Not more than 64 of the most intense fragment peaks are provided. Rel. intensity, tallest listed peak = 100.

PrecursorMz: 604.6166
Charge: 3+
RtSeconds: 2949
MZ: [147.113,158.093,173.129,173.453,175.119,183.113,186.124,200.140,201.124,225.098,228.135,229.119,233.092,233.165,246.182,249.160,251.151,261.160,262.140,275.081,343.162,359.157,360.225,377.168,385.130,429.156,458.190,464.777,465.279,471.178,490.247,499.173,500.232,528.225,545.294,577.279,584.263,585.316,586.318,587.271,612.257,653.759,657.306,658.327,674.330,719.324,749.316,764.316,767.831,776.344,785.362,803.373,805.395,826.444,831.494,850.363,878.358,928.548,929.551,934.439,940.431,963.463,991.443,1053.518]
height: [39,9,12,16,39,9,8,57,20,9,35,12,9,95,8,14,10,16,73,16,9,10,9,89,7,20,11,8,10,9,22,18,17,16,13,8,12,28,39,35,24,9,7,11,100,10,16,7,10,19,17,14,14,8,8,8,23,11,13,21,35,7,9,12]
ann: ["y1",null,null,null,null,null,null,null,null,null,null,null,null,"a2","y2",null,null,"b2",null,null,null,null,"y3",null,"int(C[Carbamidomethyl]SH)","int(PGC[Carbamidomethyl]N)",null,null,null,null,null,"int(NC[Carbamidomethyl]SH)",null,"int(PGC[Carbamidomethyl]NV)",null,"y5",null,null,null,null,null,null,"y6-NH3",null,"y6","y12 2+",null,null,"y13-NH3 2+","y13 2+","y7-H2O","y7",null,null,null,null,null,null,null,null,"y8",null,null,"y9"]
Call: FLNC[Carbamidomethyl]SHIHEPGC[Carbamidomethyl]NVK, firm, 99%
Modified residues: carbamidomethylation on C4 and carbamidomethylation on C12; Chemical formula: C77H118N24O23S2; Error: +2.0 ppm; Explained intensity: 35%; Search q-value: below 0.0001; From protein: Small ribosomal subunit biogenesis GTPase RsgA (rsgA, Q8R685); Protein positions: 243-257; Species: Fusobacterium nucleatum; Residues the ladder does not order: F1-L2, C4-H6, G11-C12

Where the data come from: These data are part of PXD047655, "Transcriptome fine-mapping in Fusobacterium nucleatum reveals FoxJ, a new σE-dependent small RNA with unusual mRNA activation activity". The sample is from Fusobacterium nucleatum subsp. nucleatum ATCC 23726. The sample: strain: ATCC 23726; material: cells; genome: NZ_CP028109.1. The digesting enzyme was trypsin. Tandem mass spectra were obtained on Orbitrap Fusion by means of HCD fragmentation.